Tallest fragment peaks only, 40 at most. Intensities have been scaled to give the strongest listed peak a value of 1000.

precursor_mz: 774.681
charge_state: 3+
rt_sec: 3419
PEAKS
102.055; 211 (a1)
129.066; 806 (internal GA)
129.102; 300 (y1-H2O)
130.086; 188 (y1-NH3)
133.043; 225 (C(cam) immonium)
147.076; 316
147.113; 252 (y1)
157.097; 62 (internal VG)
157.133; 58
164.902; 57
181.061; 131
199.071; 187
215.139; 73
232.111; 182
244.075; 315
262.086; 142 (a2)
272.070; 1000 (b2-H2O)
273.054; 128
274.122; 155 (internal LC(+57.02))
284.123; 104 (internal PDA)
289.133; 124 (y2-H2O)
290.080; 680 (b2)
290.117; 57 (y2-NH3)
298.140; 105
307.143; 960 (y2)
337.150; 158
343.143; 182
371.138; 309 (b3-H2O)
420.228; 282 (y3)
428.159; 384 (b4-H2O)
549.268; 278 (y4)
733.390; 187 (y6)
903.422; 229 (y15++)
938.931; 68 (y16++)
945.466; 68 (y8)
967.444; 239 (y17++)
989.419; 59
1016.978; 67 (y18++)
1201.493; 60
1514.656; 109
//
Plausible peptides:
  EC(+57.02)VGASNQNC(+57.02)RTPDAIELC(+57.02)K, probability 0.99
Molecular formula: C91H152N30O35S3
Calculated mass: 2321.0199 Da
Matched intensity: 78%
Bond coverage: 10 of 19
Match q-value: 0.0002
Protein: Acetyl-coenzyme A transporter 1 (Slc33a1, Q99J27)
Protein positions: 479-498
Organism: Mus musculus
Precursor neutral mass: 2321.021 Da
Order taken from the database: E1-C2, S6-T12, P13-D14, A15-I16

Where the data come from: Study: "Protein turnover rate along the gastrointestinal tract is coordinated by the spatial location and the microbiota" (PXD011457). Source organism: Mus musculus. The sample: fraction: SAX fraction pH 11. For digestion, trypsin was used. The method of fragmentation was HCD.